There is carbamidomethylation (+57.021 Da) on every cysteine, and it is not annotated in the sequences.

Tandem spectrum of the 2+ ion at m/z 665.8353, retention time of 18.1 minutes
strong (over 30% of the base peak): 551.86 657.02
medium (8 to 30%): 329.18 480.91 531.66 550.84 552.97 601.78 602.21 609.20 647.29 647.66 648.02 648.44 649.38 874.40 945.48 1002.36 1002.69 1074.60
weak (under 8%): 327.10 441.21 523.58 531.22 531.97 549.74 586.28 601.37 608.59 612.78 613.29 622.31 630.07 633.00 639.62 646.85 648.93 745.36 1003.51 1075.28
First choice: KKEAEVDSDGPR 0.99
Modified residues: none; Chemical formula: C54H91N17O22; Calculated mass: 1329.6525 Da; Error: +2.7 ppm; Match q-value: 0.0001; Measured neutral mass: 1329.656 Da
Fragment matches: 329.18 is y3; 531.22 is y5; 586.28 is b5; 602.21 is y11++; 657.02 is precursor-H2O++; 745.36 is y7; 874.40 is y8; 945.48 is y9; 1002.36 is b9; 1074.60 is y10

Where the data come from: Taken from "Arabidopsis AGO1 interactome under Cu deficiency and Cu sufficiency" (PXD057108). Taxon: Arabidopsis thaliana. The sample: strain: Col-0; material: seedlings; time: 12 days growth; extract: Strep-Tactin affinity purification of TST-AGO1 complexes. Peptides were produced with trypsin as the protease. How were the spectra acquired? On Orbitrap Fusion, using CID. Fragment masses are of low resolution, good to about 0.5 m/z.